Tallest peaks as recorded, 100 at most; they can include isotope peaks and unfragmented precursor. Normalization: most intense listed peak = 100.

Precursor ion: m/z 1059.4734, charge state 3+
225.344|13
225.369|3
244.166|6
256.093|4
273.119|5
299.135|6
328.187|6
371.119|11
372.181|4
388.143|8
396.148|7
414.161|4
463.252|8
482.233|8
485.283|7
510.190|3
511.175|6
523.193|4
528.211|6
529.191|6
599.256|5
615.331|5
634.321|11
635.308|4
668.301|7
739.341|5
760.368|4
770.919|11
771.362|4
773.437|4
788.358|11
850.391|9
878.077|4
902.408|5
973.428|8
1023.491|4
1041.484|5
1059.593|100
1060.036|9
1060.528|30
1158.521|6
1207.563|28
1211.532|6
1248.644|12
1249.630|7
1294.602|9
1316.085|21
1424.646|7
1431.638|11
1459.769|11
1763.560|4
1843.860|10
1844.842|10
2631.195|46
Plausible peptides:
* SNADSAPLDNANYPLSDHSPSLNSMDNTTK	0.90
Modifications: none | Precursor error: -0.5 ppm | Share of listed intensity explained: 32% | Source protein: Uncharacterized protein YER079W (YER079W, P40052) | Location: 174-203 | Organism: Saccharomyces cerevisiae | Measured neutral mass: 3175.398 Da | Stretches of unproven order: S1-A3, S5-A6, P7-Y13, P14-D17, P20-S21, L22-D26, N27-K30
Labelled peaks:
256.093 b3-NH3
273.119 b3
371.119 b4-NH3
388.143 b4
463.252 y4
528.211 b6-H2O
529.191 b6-NH3
1023.491 y9
1207.563 y11
1294.602 y12
1316.085 y24++
1431.638 y13
1843.860 y17
2631.195 y24

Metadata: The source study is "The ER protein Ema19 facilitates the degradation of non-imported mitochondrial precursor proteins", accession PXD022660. Species in the dataset: Chlamydomonas reinhardtii and Saccharomyces cerevisiae. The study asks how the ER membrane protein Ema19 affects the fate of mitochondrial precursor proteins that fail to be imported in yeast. Experimental condition: material: cell lysate; medium: full medium with 2% glucose; extract: GFP-Trap co-immunoprecipitation, on-bead tryptic digest. Enzymatic digestion was performed using trypsin. Mass spectrometer used: Q Exactive HF. The software merged each recognised isotope cluster into one peak at charge 1.